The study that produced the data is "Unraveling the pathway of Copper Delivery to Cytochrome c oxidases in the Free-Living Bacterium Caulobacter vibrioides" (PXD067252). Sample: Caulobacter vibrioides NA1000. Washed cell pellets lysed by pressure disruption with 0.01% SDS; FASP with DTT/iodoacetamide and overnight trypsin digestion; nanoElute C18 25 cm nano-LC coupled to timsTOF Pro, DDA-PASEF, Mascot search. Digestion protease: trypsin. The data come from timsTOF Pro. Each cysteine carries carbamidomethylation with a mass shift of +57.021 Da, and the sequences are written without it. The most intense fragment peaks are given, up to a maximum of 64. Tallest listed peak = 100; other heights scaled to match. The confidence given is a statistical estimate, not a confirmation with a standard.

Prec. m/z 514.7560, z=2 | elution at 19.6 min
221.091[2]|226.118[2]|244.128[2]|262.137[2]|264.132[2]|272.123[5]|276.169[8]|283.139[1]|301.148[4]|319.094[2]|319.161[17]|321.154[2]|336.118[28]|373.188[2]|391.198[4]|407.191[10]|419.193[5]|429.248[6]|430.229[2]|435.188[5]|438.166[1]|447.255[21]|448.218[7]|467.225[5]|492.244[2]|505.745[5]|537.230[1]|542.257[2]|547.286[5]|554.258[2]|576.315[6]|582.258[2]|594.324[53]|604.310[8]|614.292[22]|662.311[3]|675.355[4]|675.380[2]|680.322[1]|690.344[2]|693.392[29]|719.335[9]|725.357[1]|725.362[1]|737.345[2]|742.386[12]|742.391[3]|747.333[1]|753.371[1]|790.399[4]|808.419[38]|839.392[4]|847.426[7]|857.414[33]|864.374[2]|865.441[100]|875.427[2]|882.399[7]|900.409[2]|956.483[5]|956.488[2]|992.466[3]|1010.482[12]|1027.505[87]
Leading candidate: YGDVFKGDK, almost certain
Molecular formula: C47H69N11O15
Precursor error: -0.0 ppm
Share of listed intensity explained: 59%
Bonds covered: 8 of 8
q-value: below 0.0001
Stretches of unproven order: none
Explained peaks: 221.091 is b2 | 244.128 is y2-H2O | 262.137 is y2 | 272.123 is internal GDV | 276.169 is internal FK | 301.148 is y3-H2O | 319.161 is y3 | 336.118 is b3 | 407.191 is a4 | 419.193 is internal GDVF | 429.248 is y4-H2O | 430.229 is y4-NH3 | 435.188 is b4 | 447.255 is y4 | 448.218 is internal FKGD | 505.745 is p-H2O++ | 554.258 is a5 | 576.315 is y5-H2O | 582.258 is b5 | 594.324 is y5 | 675.380 is y6-H2O | 693.392 is y6 | 808.419 is y7 | 847.426 is y8-H2O | 865.441 is y8 | 882.399 is b8
Likely also present: AVDKFEYR [z=2] - 467.225 is y3 | 614.292 is y4 | 690.344 is b6 | 742.386 is y5 | 857.414 is y6 | 956.483 is y7